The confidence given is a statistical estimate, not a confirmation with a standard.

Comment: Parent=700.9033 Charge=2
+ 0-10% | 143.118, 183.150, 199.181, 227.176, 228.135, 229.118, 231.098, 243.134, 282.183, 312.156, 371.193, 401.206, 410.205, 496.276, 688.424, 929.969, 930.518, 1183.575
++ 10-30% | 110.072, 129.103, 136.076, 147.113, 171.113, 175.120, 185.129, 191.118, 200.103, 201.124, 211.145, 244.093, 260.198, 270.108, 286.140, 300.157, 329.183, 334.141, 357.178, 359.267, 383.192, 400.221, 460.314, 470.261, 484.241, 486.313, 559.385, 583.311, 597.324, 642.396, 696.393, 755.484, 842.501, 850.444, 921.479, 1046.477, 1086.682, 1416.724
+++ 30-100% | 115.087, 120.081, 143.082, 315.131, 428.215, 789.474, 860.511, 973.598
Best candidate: AAGDLIATEVTVLK
Reliability: 0.99
Modified residues: none
Formula: C62H109N15O21
Calculated monoisotopic mass: 1399.7922 Da
Cleavages seen: 12 of 13
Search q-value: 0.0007
Protein match: Phosphoglycerate kinase (pgk, A0ABY3ZB14)
Location: 171-184
Precursor neutral mass: 1399.792 Da
Termini: one end was not made by the enzyme
Order not fixed by the main ion series: none
Peak assignments:
m/z 115.087: a2+
m/z 129.103: y1-H2O+
m/z 143.082: b2+
m/z 147.113: y1+
m/z 185.129: int. IA
m/z 199.181: int. LI-CO
m/z 200.103: b3+
m/z 201.124: int. VT
m/z 227.176: int. LI
m/z 229.118: int. DL
m/z 231.098: int. TE
m/z 244.093: int. AGD
m/z 260.198: y2+
m/z 286.140: int. GDL
m/z 315.131: b4+
m/z 357.178: int. AGDL
m/z 359.267: y3+
m/z 400.221: a5+
m/z 401.206: int. ATEV
m/z 410.205: b5-H2O+
m/z 428.215: b5+
m/z 460.314: y4+
m/z 559.385: y5+
m/z 688.424: y6+
m/z 789.474: y7+
m/z 842.501: y8-H2O+
m/z 860.511: y8+
m/z 973.598: y9+
m/z 1086.682: y10+

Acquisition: The biological source of the sample is Streptomyces rimosus subsp. rimosus. Multi-omics comparison of wild-type Streptomyces rimosus with a classical-mutagenesis oxytetracycline hyperproducer, and a derivative in which the oxytetracycline cluster was deleted, grown in mannitol minimal medium. Label-free proteomes were taken during the oxytetracycline production phase (24 h) in biological triplicates. The runs here are MaxQuant peak-list partitions that each contain spectra from all samples. Sample details: material: cells. Proteins were subjected to digestion with trypsin. Data were collected on Q Exactive HF. Peaks come from MaxQuant's processed lists, in which most multiply charged fragments are given as 1+.